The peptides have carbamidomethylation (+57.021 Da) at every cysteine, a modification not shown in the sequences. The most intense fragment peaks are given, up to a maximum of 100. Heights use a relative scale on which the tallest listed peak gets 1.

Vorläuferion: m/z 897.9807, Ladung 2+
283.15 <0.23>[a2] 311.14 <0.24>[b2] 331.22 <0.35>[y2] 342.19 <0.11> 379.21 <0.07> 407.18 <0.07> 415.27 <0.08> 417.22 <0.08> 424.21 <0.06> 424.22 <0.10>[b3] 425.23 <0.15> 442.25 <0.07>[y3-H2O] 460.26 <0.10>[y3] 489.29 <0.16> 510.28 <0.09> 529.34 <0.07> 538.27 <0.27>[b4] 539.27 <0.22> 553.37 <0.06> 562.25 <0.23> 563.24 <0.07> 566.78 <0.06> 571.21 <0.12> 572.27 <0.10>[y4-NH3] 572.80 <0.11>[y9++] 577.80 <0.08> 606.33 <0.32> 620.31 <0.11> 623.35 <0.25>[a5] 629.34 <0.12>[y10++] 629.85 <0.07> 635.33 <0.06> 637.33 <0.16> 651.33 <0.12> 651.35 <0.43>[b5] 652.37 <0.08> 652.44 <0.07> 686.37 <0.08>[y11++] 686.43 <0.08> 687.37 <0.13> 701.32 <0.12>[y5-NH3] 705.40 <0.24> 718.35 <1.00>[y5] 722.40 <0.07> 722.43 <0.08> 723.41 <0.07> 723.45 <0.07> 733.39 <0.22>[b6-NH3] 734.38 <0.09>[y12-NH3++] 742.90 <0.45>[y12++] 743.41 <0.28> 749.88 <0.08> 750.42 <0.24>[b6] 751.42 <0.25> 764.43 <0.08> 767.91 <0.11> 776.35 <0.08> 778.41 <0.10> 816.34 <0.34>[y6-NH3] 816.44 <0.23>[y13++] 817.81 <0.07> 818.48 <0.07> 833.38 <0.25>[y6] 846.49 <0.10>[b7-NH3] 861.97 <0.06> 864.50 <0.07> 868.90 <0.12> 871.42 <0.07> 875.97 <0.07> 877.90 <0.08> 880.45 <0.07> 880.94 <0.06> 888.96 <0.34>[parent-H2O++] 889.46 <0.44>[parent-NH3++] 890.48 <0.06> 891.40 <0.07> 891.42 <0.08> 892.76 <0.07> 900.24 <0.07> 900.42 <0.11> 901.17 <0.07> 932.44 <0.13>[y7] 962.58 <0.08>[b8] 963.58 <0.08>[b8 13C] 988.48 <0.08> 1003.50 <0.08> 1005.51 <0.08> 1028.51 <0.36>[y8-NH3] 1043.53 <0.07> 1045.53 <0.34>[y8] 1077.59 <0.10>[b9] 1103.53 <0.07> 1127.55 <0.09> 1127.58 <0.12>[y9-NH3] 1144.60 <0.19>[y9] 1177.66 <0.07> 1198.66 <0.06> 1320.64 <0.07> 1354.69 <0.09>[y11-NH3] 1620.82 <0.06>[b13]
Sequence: YFLNLVLVDEEERR
Match confidence: confident
PTMs: none
Formula: C81H127N21O25
Calculated monoisotopic mass: 1793.9312 Da
Mass error: +8.7 ppm
Matched intensity: 55%
Cleavages seen: 12 of 13
Neutral mass: 1793.947 Da

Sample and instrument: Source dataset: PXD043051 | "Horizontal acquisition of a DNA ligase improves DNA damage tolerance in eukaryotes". Biological source: Adineta vaga. Conditions of this sample: material: whole animal soluble protein extract. The proteins were cleaved with trypsin. The instrument used was timsTOF Pro.